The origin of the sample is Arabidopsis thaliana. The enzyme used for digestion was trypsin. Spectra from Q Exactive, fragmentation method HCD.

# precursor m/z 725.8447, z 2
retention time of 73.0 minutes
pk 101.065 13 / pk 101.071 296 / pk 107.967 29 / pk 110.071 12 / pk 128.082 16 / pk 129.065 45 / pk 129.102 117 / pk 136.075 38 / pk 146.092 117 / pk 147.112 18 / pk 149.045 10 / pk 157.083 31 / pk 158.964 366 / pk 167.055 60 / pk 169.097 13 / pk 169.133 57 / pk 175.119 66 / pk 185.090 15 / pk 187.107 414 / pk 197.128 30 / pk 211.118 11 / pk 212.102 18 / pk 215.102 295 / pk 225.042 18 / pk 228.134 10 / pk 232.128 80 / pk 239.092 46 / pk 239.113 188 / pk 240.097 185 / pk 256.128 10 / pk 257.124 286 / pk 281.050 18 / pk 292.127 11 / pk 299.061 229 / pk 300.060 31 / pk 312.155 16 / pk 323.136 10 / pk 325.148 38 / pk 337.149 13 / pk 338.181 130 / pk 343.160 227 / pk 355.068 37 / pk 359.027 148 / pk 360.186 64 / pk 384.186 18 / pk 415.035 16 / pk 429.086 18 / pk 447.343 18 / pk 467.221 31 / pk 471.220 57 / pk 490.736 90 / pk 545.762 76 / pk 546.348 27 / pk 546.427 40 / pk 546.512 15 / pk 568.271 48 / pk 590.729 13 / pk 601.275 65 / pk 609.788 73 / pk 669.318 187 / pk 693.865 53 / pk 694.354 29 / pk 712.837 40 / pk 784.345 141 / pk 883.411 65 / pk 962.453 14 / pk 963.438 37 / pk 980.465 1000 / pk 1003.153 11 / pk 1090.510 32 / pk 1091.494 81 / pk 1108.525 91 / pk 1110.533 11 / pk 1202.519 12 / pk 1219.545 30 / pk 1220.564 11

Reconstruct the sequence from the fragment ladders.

A precursor at m/z 725.8447 with charge 2+ means a neutral mass of 1449.675 Da.

y series from the C-terminal end, starting value H2O + H+ (19.018):
y1 175.119: +156.101 = R
y2 338.181: +163.062 = Y
y3 467.221: +129.040 = E
y5 669.318: +202.097 = a gap consistent with A + M, or C + V, or T + T
y6 784.345: +115.027 = D
y8 980.465: +196.120 = a gap consistent with P + V
y9 1108.525: +128.060 = Q
Delta mass, final y ion to intact peptide (MH+): 342.16 = residues not identified by this step

The b ladder begins at 1.007 (a proton) and is read from the N-terminus:
b2 215.102: +214.095 = a gap consistent with D + V
b3 343.160: +128.058 = Q
b4 471.220: +128.060 = Q
b5 568.271: +97.051 = P
b? 883.411: +315.140 = a gap consistent with E + W

From b 568.271, y 784.345 and the neutral mass: 99.07 = V
From b 883.411, y 669.318 and the neutral mass: 101.04 = T
From b 883.411, y 467.221 and the neutral mass: 101.06 = T

So far the sequence reads [214.095]QQPVDTTEYR, with masses in place of the unread parts.

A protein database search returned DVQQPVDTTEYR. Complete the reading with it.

The gap of 214.095 is DV, calculated 214.095.
The whole peptide comes to 1449.674 Da, against 1449.675 measured.

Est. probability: 99%
Fragment annotation: 101.071 (Imm-Q) | 136.075 (Imm-Y) | 169.133 (internal-PV-28) | 175.119 (y1) | 187.107 (a2) | 197.128 (internal-PV) | 215.102 (b2) | 228.134 (internal-VQ) | 257.124 (internal-QQ) | 312.155 (internal-PVD) | 325.148 (b3-18) | 338.181 (y2) | 343.160 (b3) | 467.221 (y3) | 471.220 (b4) | 490.736 (y8^2) | 545.762 (y9-18^2) | 568.271 (b5) | 609.788 (y10-18^2) | 669.318 (y5) | 784.345 (y6) | 883.411 (b8) | 962.453 (y8-18) | 963.438 (y8-17) | 980.465 (y8) | 1090.510 (y9-18) | 1091.494 (y9-17) | 1108.525 (y9) | 1219.545 (y10-17)